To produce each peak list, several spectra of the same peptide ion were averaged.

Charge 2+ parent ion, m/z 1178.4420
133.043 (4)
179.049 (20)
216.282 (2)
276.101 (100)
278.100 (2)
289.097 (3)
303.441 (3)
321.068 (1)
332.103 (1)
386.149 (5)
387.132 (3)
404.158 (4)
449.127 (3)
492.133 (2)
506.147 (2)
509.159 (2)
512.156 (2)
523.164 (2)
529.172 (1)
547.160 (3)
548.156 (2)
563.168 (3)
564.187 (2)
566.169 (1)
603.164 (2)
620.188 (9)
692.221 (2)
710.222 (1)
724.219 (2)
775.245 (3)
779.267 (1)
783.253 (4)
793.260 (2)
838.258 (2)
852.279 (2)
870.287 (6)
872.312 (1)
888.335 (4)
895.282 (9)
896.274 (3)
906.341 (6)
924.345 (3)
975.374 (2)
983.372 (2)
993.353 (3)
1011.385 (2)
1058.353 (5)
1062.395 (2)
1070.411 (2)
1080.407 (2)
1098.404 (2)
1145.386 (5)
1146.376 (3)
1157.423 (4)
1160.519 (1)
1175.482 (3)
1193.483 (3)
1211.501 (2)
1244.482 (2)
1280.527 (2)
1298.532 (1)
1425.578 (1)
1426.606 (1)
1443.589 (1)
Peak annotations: 179.049 is y1; 276.101 is y2; 404.158 is y3; 564.187 is y4; 724.219 is y5; 838.258 is y7; 895.282 is y8; 1058.353 is y9; 1145.386 is y10; 566.169 is b5; 710.222 is b7; 924.345 is b9; 1011.385 is b10; 1098.404 is b11; 1211.501 is b12; 1298.532 is b13; 386.149 is y3-H2O; 387.132 is y3-NH3; 547.160 is y4-NH3; 548.156 is b5-H2O; 692.221 is b7-H2O; 793.260 is b8-H2O; 906.341 is b9-H2O; 1080.407 is b11-H2O; 1193.483 is b12-H2O; 1280.527 is b13-H2O; 1443.589 is b14-H2O; 1070.411 is a11; 289.097 is internal-C[Carbamidomethyl]Q; 321.068 is internal-C[Carbamidomethyl]C[Carbamidomethyl]; 332.103 is internal-GGGC[Carbamidomethyl]; 449.127 is internal-C[Carbamidomethyl]C[Carbamidomethyl]Q; 506.147 is internal-GC[Carbamidomethyl]C[Carbamidomethyl]Q; 133.043 is imm(C(cam)); 896.274 is y8 iso1; 1146.376 is y10 iso1
Plausible peptides: {"TGSC[Carbamidomethyl]C[Carbamidomethyl]GSTLSSLSYGGGC[Carbamidomethyl]C[Carbamidomethyl]QPC[Carbamidomethyl]": 0.99}
Elemental formula: C89H142N28O37S5; Theoretical neutral mass: 2354.8694 Da; Explained intensity: 75%; Order not shown by the fragments: T1-C5, G6-S7, T8-L9

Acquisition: This sample is of Escherichia coli origin. Acquired with HCD fragmentation.